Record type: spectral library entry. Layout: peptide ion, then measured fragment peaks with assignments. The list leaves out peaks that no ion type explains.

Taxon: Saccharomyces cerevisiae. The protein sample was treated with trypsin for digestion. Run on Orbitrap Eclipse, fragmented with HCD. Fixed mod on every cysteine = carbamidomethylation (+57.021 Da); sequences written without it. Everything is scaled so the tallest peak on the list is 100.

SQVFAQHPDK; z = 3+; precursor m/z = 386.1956
216.097 75 b2
219.113 14 internal FA
235.117 29 internal HP
262.139 22 y2
337.160 47 internal AQH
348.174 15 y6++
359.192 100 y3
421.709 38 y7++
478.239 21 y4-H2O
607.286 26 y5-NH3
624.310 29 y5
695.345 100 y6
842.412 44 y7
Confidence: 99%

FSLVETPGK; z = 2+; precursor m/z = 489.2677
207.112 51 a2
235.107 28 b2
284.157 59 y3-NH3
301.186 100 y3
330.179 32 b3-H2O
402.233 29 y4
513.264 14 y5-H2O
531.275 45 y5
630.342 70 y6
743.425 64 y7
812.443 10 y8-H2O
830.456 51 y8
Confidence: 99%

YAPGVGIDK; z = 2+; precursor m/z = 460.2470
155.081 9 internal PG
207.112 64 a2
214.119 2 internal GVG
226.118 3 internal APG
235.107 15 b2
244.128 2 y2-H2O
254.150 7 internal PGV
262.139 11 y2
286.140 2 internal GID
311.171 12 internal PGVG
334.188 2 y7-H2O++
343.197 100 y7++
375.223 4 y3
385.207 3 internal VGID
424.255 10 internal PGVGI
432.245 21 y4
531.314 13 y5
539.281 20 internal PGVGID
588.335 50 y6
667.377 5 y7-H2O
685.387 94 y7
756.425 6 y8
Confidence: 99%